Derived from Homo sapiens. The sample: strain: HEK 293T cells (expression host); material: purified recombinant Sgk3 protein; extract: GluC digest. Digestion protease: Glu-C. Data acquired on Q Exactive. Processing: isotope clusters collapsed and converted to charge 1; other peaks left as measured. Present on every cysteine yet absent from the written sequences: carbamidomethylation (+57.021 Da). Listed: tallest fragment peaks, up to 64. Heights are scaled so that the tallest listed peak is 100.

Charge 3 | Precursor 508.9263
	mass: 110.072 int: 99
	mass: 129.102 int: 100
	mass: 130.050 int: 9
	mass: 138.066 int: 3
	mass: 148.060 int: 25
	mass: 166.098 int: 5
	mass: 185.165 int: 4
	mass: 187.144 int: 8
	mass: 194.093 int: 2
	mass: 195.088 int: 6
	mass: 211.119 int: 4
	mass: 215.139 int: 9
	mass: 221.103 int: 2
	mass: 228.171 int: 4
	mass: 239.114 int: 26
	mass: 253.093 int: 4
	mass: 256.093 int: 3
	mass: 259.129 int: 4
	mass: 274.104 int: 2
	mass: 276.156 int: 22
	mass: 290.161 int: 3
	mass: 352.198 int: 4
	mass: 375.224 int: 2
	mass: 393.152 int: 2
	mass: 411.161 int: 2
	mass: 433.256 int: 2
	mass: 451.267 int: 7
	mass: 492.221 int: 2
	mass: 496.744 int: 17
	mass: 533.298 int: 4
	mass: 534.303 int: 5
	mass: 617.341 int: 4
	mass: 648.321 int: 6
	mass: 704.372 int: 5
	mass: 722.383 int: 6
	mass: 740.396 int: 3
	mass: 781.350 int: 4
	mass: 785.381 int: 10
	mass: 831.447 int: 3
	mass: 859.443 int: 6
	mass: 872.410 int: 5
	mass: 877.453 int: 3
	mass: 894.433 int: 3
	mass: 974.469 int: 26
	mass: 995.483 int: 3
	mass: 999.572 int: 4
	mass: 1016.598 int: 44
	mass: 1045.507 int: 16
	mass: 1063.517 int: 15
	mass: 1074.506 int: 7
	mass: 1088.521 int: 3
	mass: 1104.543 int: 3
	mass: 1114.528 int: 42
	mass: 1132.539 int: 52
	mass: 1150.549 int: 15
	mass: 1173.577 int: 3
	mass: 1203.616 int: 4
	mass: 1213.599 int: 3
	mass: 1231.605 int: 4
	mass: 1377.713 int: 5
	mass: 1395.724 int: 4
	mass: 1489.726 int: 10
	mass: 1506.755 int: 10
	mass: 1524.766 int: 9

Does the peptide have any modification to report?
No, nothing to report.

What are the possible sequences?
1) HTLVTTSHDASVKE, 99%

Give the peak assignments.
  110.072 imm H
  130.050 y1-H2O
  148.060 y1
  187.144 internal TL-CO
  211.119 a2
  215.139 internal TL
  221.103 b2-H2O
  228.171 internal VK
  239.114 b2
  253.093 internal HD
  256.093 internal DAS-H2O
  259.129 y2-NH3
  274.104 internal DAS
  276.156 y2
  352.198 b3
  375.224 y3
  411.161 internal SHDA
  433.256 b4-H2O
  451.267 b4
  496.744 b9++
  533.298 y5
  534.303 b5-H2O
  648.321 y6
  722.383 b7-H2O
  740.396 b7
  785.381 y7
  859.443 b8-H2O
  872.410 y8
  877.453 b8
  974.469 b9-H2O
  1045.507 b10-H2O
  1063.517 b10
  1074.506 y10
  1132.539 b11-H2O
  1150.549 b11
  1173.577 y11
  1231.605 b12-H2O
  1377.713 b13
  1524.766 prec

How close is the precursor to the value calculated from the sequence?
The calculated value is m/z 508.9266, and the resulting error is -0.6 ppm.

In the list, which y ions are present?
y1, y2, y3, y5, y6, y7, y8, y10 and y11.

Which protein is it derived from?
WD repeat-containing protein 1 (WDR1, O75083), residues 588 to 601.

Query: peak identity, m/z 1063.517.
The peak at m/z 1063.517 belongs to b10, i.e. the first 10 residues (HTLVTTSHDA), charge 1+.